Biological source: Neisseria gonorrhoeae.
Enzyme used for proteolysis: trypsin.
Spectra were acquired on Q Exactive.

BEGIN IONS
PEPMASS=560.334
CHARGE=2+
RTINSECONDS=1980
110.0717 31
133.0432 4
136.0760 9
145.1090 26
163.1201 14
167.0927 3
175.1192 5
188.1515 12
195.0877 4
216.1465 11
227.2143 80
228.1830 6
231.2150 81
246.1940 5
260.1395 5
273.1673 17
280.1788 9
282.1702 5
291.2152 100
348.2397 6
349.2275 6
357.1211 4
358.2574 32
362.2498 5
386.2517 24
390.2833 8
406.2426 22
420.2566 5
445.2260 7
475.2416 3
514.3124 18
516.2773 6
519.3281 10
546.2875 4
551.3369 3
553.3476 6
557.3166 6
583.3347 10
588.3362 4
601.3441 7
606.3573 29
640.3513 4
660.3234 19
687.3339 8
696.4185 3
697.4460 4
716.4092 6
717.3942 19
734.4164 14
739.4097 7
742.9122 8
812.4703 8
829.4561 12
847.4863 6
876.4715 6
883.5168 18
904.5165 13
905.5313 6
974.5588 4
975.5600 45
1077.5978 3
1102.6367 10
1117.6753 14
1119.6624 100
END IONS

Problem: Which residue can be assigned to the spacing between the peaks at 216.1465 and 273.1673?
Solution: The spacing comes out at 57.0208. That corresponds to glycine (G), residue mass 57.0215.

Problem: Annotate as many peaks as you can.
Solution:
291.22 → y1 +K[iTRAQ4plex]
406.24 → y2 +D
519.33 → y3 +I
606.36 → y4 +S
734.42 → y5 +Q
904.52 → y7 +GI
216.15 → b1 +[iTRAQ4plex]-A
273.17 → b2 +G
386.25 → b3 +I
514.31 → b4 +Q
601.34 → b5 +S
829.46 → b7 +ID
716.41 → y5-H2O
717.39 → y5-NH3
583.33 → b5-H2O
696.42 → b6-H2O
188.15 → a1
358.26 → a3
551.34 → parent-H2O++
1119.66 → parent
145.11 → whole tag

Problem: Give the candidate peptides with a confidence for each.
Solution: {"[iTRAQ4plex]-AGIQSIDK[iTRAQ4plex]": "99%"}

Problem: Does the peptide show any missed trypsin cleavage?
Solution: Zero.

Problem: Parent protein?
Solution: ABC transporter permease (glnP, A0A1D3EDE5), residues 138 to 145.